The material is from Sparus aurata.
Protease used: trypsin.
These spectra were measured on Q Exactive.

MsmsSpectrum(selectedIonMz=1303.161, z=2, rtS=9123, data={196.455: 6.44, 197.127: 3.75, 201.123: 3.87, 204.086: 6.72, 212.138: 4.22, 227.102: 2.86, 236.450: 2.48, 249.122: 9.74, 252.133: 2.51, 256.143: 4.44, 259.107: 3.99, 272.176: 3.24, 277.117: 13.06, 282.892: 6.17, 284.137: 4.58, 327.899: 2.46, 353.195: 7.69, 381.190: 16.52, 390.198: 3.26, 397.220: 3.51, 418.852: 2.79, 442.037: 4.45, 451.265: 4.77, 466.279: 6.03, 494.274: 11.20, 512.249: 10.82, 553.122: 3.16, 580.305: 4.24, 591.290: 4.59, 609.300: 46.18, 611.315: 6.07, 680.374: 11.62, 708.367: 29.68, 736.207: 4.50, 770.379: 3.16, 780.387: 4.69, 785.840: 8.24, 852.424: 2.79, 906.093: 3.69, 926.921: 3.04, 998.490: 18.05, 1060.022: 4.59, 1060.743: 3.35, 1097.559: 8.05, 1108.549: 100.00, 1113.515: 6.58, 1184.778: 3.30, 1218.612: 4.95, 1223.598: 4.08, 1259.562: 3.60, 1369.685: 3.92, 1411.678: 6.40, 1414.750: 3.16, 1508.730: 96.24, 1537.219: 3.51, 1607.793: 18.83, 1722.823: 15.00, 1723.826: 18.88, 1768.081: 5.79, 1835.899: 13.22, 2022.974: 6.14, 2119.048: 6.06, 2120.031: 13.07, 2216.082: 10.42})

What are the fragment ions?
197.127 -> int VP; 249.122 -> a2; 256.143 -> int PW-CO; 259.107 -> b2-H2O; 277.117 -> b2; 284.137 -> int PW; 381.190 -> int PPW; 390.198 -> b3; 397.220 -> int PWL; 451.265 -> y3; 494.274 -> int IPPW; 512.249 -> int PWLD; 580.305 -> y4; 609.300 -> int PPWLD; 611.315 -> int PWLDV; 708.367 -> int PPWLDV; 770.379 -> b6; 780.387 -> y6; 998.490 -> b8; 1060.022 -> y18 2+; 1097.559 -> b9; 1108.549 -> y19 2+; 1113.515 -> y9; 1411.678 -> y12; 1508.730 -> y13; 1607.793 -> b14; 1722.823 -> y15; 1723.826 -> y15 13C; 1835.899 -> y16; 2119.048 -> y18; 2216.082 -> y19

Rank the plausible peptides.
EFIPPWLDVPGQIDFAAEEYLR (90%)

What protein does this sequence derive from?
Cytosolic phospholipase A2 gamma-like (LOC115595921, A0A671V3Z8), residues 282 to 303.

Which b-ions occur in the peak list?
b2, b3, b6, b8, b9 and b14.